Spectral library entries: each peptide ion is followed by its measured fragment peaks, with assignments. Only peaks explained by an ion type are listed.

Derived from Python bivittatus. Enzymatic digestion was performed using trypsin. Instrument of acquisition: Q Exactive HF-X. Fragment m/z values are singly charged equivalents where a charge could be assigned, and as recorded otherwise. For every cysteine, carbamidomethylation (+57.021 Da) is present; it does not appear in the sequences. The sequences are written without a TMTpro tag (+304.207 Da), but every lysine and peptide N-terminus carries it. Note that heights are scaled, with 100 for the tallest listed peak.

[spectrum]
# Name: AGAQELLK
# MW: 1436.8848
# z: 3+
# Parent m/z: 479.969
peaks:
[200.103, 2.6] (internal AQ)
[240.098, 1.7] (internal QE-H2O)
[258.108, 7.1] (internal QE)
[305.214, 8.5] (tag ion)
[348.256, 2.3] (a1)
[376.251, 13.4] (b1)
[433.273, 39.8] (b2)
[451.320, 100.0] (y1)
[476.315, 11.3] (a3)
[504.310, 79.9] (b3)
[564.404, 71.7] (y2)
[604.374, 6.7] (a4)
[632.369, 57.9] (b4)
[677.488, 4.8] (y3)
[733.416, 11.0] (a5)
[744.385, 4.5] (b5-NH3)
[761.411, 33.2] (b5)
[806.531, 1.3] (y4)
[874.495, 2.2] (b6)
Certainty: confident, 99%